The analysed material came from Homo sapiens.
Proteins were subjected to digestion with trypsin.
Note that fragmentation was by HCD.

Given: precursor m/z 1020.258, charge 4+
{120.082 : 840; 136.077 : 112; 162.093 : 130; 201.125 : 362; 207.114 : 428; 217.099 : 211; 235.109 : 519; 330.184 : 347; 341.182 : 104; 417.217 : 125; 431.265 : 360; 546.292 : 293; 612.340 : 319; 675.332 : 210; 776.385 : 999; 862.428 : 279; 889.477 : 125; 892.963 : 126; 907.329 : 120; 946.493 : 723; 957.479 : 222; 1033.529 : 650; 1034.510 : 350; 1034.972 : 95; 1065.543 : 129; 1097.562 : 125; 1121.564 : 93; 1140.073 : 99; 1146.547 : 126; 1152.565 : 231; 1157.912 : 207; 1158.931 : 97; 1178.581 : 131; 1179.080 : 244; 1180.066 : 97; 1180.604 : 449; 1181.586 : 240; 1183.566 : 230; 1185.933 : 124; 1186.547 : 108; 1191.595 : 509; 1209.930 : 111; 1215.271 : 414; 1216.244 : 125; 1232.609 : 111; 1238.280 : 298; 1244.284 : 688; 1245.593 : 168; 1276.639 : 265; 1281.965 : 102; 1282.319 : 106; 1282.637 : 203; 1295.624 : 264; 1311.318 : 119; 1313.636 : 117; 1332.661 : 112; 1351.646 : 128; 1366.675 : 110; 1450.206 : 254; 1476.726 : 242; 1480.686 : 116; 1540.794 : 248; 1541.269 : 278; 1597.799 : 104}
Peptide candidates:
  FSISATYDLGATLLKMGIQHAYSENADFSGLTEDNGLK, probability 0.99
Modifications: none | Calculated mass: 4076.9677 Da | Backbone bonds with an ion: 20 of 37 | Protein: Thyroxine-binding globulin (SERPINA7, P05543) | Residues: 308-345 | Order not shown by the fragments: F1-S2, A5-T6, Y7-L9, G10-A11, T12-M16, G17-Y22, S23-E24, N35-L37
Identified fragments: y4 431.265; y5 +D 546.292; y6 +E 675.332; y7 +T 776.385; y8 +L 889.477; y9 +G 946.493; y10 +S 1033.529; y11 +F 1180.604; y12 +D 1295.624; y13 +A 1366.675; y14 +N 1480.686; y22^2 1183.566; y27^2 1476.726; y29^2 +GA 1540.794; y32^3 +YDL 1157.912; y34^3 +AT 1215.271; y35^3 +S 1244.284; y36^3 +I 1281.965; b2 +FS 235.109; b22^2 1191.595; b37^3 1311.318; y21-NH3^2 1146.547; b2-H2O 217.099; b3-H2O 330.184; b4-H2O 417.217; b20-H2O^2 1065.543; a2 207.114; int(SI) 201.125; immonium F 120.082; immonium Y 136.077